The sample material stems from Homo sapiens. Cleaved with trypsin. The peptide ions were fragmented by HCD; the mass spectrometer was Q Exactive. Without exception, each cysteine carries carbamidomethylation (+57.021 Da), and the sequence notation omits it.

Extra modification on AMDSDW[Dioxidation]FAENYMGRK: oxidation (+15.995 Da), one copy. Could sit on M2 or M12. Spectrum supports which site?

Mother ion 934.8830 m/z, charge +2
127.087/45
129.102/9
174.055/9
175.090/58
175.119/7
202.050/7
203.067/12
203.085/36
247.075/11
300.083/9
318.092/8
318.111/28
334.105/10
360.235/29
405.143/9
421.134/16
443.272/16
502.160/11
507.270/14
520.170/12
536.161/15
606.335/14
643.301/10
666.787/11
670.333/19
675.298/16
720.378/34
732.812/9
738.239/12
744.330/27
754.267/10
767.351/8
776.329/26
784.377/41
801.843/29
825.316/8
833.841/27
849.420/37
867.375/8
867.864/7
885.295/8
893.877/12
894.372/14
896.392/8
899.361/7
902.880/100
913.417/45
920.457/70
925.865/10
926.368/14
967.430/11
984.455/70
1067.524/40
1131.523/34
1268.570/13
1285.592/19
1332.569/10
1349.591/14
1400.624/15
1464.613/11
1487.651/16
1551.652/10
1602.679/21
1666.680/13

The site is M12, and the peptide is written AMDSDW[Dioxidation]FAENYM[Oxidation]GRK. The evidence from y6 at 784.377, y7 at 913.417 and y8 at 984.455 fits M12 and not M2.

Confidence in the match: 90%
Fragment ions: y1-H2O = 129.102 | a2 = 175.090 | internal-DS = 203.067 | b2 = 203.085 | internal-MD = 247.075 | internal-DSD-H2O = 300.083 | internal-DSD = 318.092 | b3 = 318.111 | internal-DW[Dioxidation] = 334.105 | y3 = 360.235 | b4 = 405.143 | internal-SDW[Dioxidation] = 421.134 | y4-CH4SO = 443.272 | b5-H2O = 502.160 | y4 = 507.270 | b5 = 520.170 | internal-DSDW[Dioxidation] = 536.161 | y5-CH4SO = 606.335 | y10-CH4SO 2+ = 643.301 | y10-NH3 2+ = 666.787 | y5 = 670.333 | y10 2+ = 675.298 | y6-CH4SO = 720.378 | y11 2+ = 732.812 | b6 = 738.239 | y12-CH4SO 2+ = 744.330 | y6-NH3 = 767.351 | y12 2+ = 776.329 | y6 = 784.377 | y13-CH4SO 2+ = 801.843 | y13 2+ = 833.841 | y7-CH4SO = 849.420 | y7-NH3 = 896.392 | y14 2+ = 899.361 | p-CH4SO 2+ = 902.880 | y7 = 913.417 | y8-CH4SO = 920.457 | p-NH3 2+ = 926.368 | y8-NH3 = 967.430 | y8 = 984.455 | y9-CH4SO = 1067.524 | y9 = 1131.523 | y10-CH4SO = 1285.592 | y10-NH3 = 1332.569 | y10 = 1349.591 | y11-CH4SO = 1400.624 | y11 = 1464.613 | y12-CH4SO = 1487.651 | y12 = 1551.652 | y13-CH4SO = 1602.679 | y13 = 1666.680